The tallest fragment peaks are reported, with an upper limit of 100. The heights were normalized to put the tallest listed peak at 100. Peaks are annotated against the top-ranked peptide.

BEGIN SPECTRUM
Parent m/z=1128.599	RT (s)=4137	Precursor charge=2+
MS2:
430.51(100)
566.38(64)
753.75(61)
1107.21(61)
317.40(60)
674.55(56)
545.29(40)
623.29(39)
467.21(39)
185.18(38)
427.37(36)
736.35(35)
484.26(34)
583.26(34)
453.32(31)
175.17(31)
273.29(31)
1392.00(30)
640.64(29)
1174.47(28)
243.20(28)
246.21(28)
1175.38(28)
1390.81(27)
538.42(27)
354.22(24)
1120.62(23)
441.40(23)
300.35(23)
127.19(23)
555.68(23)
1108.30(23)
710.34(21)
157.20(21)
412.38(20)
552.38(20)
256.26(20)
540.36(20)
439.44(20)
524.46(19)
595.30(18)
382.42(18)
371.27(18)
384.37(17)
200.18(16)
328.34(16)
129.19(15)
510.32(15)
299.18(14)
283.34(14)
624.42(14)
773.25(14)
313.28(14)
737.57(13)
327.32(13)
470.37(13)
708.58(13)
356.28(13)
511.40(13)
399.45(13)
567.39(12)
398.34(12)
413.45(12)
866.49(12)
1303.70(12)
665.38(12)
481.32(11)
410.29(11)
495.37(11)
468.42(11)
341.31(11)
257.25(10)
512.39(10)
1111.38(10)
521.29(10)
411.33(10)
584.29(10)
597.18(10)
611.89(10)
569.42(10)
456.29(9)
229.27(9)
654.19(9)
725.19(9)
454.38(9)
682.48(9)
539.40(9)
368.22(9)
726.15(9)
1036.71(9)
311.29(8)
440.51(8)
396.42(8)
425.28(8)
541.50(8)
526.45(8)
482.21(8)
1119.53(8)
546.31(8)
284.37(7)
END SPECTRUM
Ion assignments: 157.20 [a(2) or y(1)-H2O] | 175.17 [y(1)] | 185.18 [b(2)] | 229.27 [y(2)-NH3] | 246.21 [y(2)] | 256.26 [b(3)] | 299.18 [y(3)-H2O] | 317.40 [y(3)] | 410.29 [b(4)-NH3] | 412.38 [y(4)-H2O] | 427.37 [b(4)] | 430.51 [y(4)] | 456.29 [a(5)] | 467.21 [b(5)-NH3] | 484.26 [b(5)] | 545.29 [y(5)] | 546.31 [y(5) isotope] | 566.38 [b(6)-NH3] | 567.39 [b(6)-NH3 isotope] | 583.26 [b(6)] | 584.29 [b(6) isotope] | 623.29 [b(7)-NH3] | 624.42 [b(7)-NH3 isotope] | 640.64 [b(7)] | 674.55 [y(6)] | 753.75 [b(8)] | 866.49 [b(9)] | 1036.71 [y(20)++] | 1119.53 [prec-H2O++] | 1174.47 [y(11)] | 1303.70 [y(12)] | 1390.81 [y(13)]
Possible identities:
* AIAK(+43.01)GVGIISEGNETVEDIAAR (high)
Calculated monoisotopic mass: 2255.1757 Da
Matched intensity: 46%
Precursor neutral mass: 2255.183 Da

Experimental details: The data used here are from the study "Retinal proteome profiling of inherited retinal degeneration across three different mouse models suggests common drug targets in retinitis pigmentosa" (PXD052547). The analysed material came from Mus musculus. Sample conditions: material: retina; genotype: RhoP23H/WT heterozygous; health: retinitis pigmentosa model (autosomal dominant). Digested with trypsin. Tandem mass spectra were obtained on Orbitrap Fusion Lumos by means of HCD fragmentation. MS2 resolution: low (0.5 m/z tolerance).